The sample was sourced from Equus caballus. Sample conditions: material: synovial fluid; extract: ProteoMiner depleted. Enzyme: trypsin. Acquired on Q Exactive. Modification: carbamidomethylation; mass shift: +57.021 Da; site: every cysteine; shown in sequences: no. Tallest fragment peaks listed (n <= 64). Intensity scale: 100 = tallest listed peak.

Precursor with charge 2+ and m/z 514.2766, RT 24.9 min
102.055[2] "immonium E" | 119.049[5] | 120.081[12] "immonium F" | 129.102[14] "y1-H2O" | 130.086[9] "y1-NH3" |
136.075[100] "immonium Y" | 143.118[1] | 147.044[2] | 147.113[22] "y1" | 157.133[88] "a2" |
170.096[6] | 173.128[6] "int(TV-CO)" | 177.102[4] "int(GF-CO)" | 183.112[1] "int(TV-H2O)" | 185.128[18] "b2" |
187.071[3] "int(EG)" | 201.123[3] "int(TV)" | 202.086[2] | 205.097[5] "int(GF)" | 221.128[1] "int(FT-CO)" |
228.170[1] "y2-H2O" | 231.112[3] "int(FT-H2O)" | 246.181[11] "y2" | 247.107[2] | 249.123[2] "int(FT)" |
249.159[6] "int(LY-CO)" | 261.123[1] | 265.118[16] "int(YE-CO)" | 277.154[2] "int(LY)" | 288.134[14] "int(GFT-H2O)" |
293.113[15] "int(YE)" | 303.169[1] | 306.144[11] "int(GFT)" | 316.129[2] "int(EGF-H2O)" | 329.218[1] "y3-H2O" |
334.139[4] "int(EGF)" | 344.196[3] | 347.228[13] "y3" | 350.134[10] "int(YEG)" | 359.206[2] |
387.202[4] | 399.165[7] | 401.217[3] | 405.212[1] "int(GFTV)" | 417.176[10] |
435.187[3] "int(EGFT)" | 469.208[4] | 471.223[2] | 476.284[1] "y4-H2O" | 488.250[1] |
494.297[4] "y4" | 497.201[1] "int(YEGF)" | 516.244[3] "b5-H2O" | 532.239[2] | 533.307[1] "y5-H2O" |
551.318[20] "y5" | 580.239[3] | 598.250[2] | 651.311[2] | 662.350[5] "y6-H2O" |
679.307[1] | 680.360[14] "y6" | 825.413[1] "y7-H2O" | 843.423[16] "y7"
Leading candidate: ALYEGFTVK - 0.99
PTMs: none; Molecular formula: C49H74N10O14; Mass error: +0.0 ppm; Matched intensity: 87%; Bond coverage: 7 of 8; Species: Equus caballus; Precursor neutral mass: 1026.539 Da